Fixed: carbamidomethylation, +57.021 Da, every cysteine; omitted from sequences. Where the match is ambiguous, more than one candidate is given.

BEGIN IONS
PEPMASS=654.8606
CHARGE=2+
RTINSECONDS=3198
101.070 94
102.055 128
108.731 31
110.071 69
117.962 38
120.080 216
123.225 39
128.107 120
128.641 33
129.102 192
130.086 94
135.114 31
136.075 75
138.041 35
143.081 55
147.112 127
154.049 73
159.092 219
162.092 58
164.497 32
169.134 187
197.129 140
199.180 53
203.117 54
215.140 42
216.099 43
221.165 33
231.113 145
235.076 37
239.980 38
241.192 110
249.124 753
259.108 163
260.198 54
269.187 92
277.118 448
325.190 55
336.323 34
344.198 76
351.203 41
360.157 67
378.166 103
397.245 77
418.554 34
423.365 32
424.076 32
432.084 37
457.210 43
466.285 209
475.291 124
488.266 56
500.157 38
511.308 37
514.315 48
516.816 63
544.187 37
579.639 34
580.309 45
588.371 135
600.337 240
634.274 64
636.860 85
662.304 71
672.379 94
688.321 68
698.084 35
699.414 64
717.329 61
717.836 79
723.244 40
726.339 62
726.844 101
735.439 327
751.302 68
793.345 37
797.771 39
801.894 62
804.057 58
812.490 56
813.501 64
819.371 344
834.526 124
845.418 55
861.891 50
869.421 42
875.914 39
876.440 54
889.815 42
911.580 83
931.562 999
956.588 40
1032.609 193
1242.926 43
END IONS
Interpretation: (ac)-SFTPVFLGSALK [high]
Elemental formula: C63H97N13O17 | Theoretical neutral mass: 1307.7125 Da | Precursor mass error: -4.5 ppm | Intensity explained: 51% | Bond coverage: 7 of 11 | Measured neutral mass: 1307.707 Da | Order not shown by the fragments: S1-F2, P4-V5, G8-A10
Assigned peaks:
102.06  a1+
120.08  imm(F)
129.10  y1-H2O+
130.09  y1-NH3+
147.11  y1+
169.13  int. PV-CO
197.13  int. PV
216.10  int. GSA
249.12  a2+
259.11  b2-H2O+
260.20  y2+
277.12  b2+
344.20  int. PVF
360.16  b3-H2O+
378.17  b3+
457.21  b4-H2O+
466.29  y9++
475.29  y5+
588.37  y6+
735.44  y7+
931.56  y9+
1032.61  y10+

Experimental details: This one is from Homo sapiens. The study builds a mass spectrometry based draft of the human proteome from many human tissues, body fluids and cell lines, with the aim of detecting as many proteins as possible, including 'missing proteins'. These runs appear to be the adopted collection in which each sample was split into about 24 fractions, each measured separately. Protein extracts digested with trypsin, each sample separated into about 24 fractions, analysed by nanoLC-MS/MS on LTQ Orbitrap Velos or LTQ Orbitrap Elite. The digest was prepared with trypsin. Peptides were fragmented with HCD.